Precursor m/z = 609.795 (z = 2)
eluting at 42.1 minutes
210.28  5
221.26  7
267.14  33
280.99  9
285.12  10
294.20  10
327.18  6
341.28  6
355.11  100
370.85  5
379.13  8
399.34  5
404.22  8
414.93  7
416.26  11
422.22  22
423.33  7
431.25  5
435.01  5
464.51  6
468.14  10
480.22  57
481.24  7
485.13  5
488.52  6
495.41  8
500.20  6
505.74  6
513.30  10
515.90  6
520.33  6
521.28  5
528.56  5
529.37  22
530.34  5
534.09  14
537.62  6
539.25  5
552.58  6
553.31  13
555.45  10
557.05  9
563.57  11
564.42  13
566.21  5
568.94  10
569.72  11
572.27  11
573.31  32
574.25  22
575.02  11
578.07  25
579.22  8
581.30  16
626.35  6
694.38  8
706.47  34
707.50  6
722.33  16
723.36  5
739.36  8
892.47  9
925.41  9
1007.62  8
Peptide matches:
* [+57.0215]-GPDWILGEM[+15.9949]K [65%]
Assigned peaks:
294.20,y2
327.18,b3
480.22,y4
481.24,y4 isotope
485.13,a4
513.30,b4
626.35,b5
706.47,y6
707.50,y6 isotope
739.36,b6
892.47,y7
925.41,b8
1007.62,y8

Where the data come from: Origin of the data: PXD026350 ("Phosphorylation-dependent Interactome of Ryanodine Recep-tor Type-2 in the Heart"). Organism of origin: Mus musculus. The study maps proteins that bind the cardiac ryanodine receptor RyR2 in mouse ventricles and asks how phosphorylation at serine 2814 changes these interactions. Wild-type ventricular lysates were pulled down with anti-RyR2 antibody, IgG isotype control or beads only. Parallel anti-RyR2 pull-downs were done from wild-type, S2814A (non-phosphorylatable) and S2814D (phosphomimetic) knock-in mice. Sample details: material: heart ventricle lysate; treatment: no antibody (beads only). The proteins were cleaved with trypsin. Data were collected with CID fragmentation on LTQ Orbitrap Discovery. Low-resolution MS/MS; allow 0.5 m/z on fragment masses.